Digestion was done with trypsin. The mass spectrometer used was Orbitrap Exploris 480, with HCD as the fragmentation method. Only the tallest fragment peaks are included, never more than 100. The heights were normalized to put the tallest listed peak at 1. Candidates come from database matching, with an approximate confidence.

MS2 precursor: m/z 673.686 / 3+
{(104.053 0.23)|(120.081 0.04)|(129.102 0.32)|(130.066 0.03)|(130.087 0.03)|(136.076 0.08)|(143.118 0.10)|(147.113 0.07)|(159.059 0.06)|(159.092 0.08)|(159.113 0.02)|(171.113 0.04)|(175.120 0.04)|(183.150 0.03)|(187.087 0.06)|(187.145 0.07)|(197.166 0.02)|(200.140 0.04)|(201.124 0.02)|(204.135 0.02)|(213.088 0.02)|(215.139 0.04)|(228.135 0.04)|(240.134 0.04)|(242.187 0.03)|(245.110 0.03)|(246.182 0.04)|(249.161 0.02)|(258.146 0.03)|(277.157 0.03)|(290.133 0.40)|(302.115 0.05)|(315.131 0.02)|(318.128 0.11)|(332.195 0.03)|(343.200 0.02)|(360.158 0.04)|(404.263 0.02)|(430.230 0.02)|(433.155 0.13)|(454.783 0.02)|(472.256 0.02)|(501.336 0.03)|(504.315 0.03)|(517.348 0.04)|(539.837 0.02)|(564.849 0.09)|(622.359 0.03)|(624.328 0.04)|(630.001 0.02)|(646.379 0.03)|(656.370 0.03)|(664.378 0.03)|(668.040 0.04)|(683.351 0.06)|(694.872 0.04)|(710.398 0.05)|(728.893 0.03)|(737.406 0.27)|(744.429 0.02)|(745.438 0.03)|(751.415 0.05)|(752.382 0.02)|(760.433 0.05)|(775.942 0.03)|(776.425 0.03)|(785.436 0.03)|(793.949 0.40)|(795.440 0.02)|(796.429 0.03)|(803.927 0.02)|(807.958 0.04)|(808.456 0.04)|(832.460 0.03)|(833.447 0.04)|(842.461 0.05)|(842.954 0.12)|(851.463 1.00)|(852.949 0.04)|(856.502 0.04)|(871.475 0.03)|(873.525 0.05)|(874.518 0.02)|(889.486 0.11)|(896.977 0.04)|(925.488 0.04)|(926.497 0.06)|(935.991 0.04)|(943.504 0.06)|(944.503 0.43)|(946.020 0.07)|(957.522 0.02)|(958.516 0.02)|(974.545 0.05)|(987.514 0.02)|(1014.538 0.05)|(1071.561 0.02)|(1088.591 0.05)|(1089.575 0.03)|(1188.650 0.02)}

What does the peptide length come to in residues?
Number of residues: 16.

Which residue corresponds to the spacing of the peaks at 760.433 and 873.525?
The interval measures 113.092 and matches leucine or isoleucine (L/I), residue mass 113.084.

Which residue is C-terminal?
It is arginine (R).

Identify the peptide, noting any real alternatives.
  MWDLETDRVLNEIKTR, probability 0.99

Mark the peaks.
104.053 is immonium M, 159.092 is immonium W, 175.120 is y1, 200.140 is internal LN-CO, 228.135 is internal LN, 242.187 is internal IK, 290.133 is a2, 302.115 is internal WD, 318.128 is b2, 404.263 is y3, 433.155 is b3, 472.256 is internal TDRV, 517.348 is y4, 564.849 is y9^2, 622.359 is y10^2, 630.001 is y15^3, 664.378 is y11-NH3^2, 728.893 is y12-NH3^2, 737.406 is y12^2, 760.433 is y6, 785.436 is y13-NH3^2, 793.949 is y13^2, 842.461 is y14-H2O^2, 842.954 is y14-NH3^2, 851.463 is y14^2, 873.525 is y7, 935.991 is y15-NH3^2, 944.503 is y15^2